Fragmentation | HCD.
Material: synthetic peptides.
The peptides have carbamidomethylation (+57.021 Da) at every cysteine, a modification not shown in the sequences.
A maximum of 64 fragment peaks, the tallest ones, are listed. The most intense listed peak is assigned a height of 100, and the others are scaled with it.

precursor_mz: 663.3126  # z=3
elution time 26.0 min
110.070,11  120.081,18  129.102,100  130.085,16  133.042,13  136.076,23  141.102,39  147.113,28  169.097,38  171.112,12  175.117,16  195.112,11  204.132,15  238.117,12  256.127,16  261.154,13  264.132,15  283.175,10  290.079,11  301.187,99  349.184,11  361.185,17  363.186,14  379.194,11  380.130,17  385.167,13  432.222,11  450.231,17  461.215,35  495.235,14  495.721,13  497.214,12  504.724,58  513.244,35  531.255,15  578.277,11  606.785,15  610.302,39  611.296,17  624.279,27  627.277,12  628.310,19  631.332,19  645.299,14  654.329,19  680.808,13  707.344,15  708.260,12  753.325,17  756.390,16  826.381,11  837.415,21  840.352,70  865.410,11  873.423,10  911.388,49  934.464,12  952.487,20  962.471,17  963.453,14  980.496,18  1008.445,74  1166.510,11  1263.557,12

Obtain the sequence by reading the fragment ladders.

Precursor: m/z 663.3126; charge: 3+; neutral mass: 1986.916 Da.

From the C-terminus, the y series, with water plus one proton (19.018) as its origin:
y1 147.113: +128.095 = K
y2 204.132: +57.019 = G
y3 301.187: +97.055 = P
y4 461.215: +160.028 = C(+57.02)
y5 624.279: +163.064 = Y
y6 753.325: +129.046 = E
y7 840.352: +87.027 = S
y8 911.388: +71.036 = A
y9 1008.445: +97.057 = P
y11 1166.510: +158.065 = a gap consistent with A + S, or G + T
y12 1263.557: +97.047 = P
Last y ion to whole peptide (MH+): 724.37 = residues not identified by this step

The b-ion series, read from the N-terminus, with a start of 1.007 (one proton):
b2 290.079: +289.072 = a gap consistent with C(+57.02) + E
b4 531.255: +241.176 = a gap consistent with K + L/I
b5 628.310: +97.055 = P
b(n) 980.496: +352.186 = residues not identified by this step

Across the two ladders, b 628.310 to the complement of y 1263.557: 97.06 = P

From these steps alone: <289.072><241.176>PPP<158.065>PASEYCPGK.

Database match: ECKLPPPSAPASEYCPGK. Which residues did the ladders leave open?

EC[Carbamidomethyl] weighs 289.073, for the gap of 289.072.
KL weighs 241.179, for the gap of 241.176.
SA weighs 158.069, for the gap of 158.065.
The whole peptide comes to 1986.918 Da, against 1986.916 measured.

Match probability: 99%
Fragment annotation: y1 = 147.113, y2 = 204.132, y3 = 301.187, y4 = 461.215, y5 = 624.279, y6 = 753.325, y7 = 840.352, y8 = 911.388, y9 = 1008.445, y9²⁺ = 504.724, y11 = 1166.510, y12 = 1263.557, y13²⁺ = 680.808, b2 = 290.079, b4 = 531.255, b5 = 628.310, b6²⁺ = 363.186, b9 = 980.496, y1-H2O = 129.102, y1-NH3 = 130.085, y3-H2O = 283.175, y9-H2O²⁺ = 495.721, b4-H2O = 513.244, b5-H2O = 610.302, b6-H2O = 707.344, b9-H2O = 962.471, b9-NH3 = 963.453, a9 = 952.487, int. AP-CO = 141.102, int. AP = 169.097, int. PP = 195.112, int. PSA-H2O = 238.117, int. PSA = 256.127, int. PPPS = 379.194, int. PASE = 385.167, int. PPPSA = 450.231, int. PASEYC = 708.260, immonium C(cam) = 133.042, immonium Y = 136.076